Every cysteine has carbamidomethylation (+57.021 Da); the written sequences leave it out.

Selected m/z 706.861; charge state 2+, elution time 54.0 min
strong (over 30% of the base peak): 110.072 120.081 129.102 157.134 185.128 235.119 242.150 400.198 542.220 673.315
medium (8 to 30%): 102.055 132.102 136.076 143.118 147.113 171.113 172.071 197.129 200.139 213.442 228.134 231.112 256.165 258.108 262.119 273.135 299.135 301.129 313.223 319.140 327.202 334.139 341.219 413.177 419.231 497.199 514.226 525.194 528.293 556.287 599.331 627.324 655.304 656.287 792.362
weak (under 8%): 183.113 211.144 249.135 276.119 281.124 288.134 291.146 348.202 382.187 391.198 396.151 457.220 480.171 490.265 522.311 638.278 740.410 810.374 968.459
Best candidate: IAGVVYHPSNNEL (confident)
PTMs: none
Chemical formula: C63H97N17O20
Calculated mass: 1411.7096 Da
Source protein: Small ribosomal subunit protein eS8A (RPS8A, P0CX39)
Location: 78-90
Species: Saccharomyces cerevisiae
Peak labels: b3 at 242.15 | b2 at 185.13 | a2 at 157.13 | imm. H at 110.07 | y6 at 673.32 | int. PSNNE at 542.22 | int. VYH at 400.20 | a4 at 313.22 | int. AGV at 228.13 | y6-NH3 at 656.29 | int. PSNN at 413.18 | int. AGVV at 327.20 | y7-H2O at 792.36 | int. GVV at 256.17 | imm. Y at 136.08 | b4 at 341.22 | int. PSN at 299.14 | imm. E at 102.06 | y1 at 132.10 | y6-H2O at 655.30 | b8++ at 419.23 | b7 at 740.41 | y7 at 810.37 | int. PSN-H2O at 281.12

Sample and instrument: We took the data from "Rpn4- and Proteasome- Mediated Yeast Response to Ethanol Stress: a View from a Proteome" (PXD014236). The sample was obtained from Saccharomyces cerevisiae. Sample details: medium: YPD. Protease: trypsin. The data come from Q Exactive HF.